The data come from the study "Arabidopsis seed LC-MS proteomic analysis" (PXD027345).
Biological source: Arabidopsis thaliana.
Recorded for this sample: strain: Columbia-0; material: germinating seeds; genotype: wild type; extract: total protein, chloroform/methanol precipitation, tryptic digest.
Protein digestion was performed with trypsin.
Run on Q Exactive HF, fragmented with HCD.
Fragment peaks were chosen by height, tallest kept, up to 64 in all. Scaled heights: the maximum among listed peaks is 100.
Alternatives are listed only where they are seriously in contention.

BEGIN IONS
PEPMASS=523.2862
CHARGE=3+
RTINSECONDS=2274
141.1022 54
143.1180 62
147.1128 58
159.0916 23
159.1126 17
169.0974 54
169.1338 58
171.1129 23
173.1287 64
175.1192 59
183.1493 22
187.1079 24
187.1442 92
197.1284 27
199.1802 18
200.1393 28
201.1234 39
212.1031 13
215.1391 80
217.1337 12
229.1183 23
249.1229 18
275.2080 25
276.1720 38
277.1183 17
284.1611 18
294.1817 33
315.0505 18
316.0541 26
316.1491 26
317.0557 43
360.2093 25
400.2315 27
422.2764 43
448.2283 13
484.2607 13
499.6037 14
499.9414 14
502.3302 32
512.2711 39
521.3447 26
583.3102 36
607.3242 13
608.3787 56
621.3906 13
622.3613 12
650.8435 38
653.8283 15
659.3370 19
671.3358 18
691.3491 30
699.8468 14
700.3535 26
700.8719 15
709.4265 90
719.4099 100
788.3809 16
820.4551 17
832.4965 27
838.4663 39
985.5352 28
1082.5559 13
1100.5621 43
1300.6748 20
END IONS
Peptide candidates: {"APVSLDFETSVFKK": "99%"}
Chemical formula: C73H114N16O22 | Backbone bonds with an ion: 13 of 13 | Measured neutral mass: 1566.837 Da
Assignments: 709.4265 = y6, 147.1128 = y1, 608.3787 = y5, 141.1022 = a2, 169.0974 = b2, 422.2764 = y3, 1100.5621 = y9, 838.4663 = y7, 512.2711 = int. PVSLD, 650.8435 = y11^2, 583.3102 = b6, 985.5352 = y8, 521.3447 = y4, 316.1491 = int. SLD, 275.2080 = y2, 1300.6748 = y11, 659.3370 = int. PVSLDF, 284.1611 = int. PVS, 820.4551 = y7-H2O, 499.9414 = y13^3 iso1, 499.6037 = y13^3, 607.3242 = y10^2, 1082.5559 = y9-H2O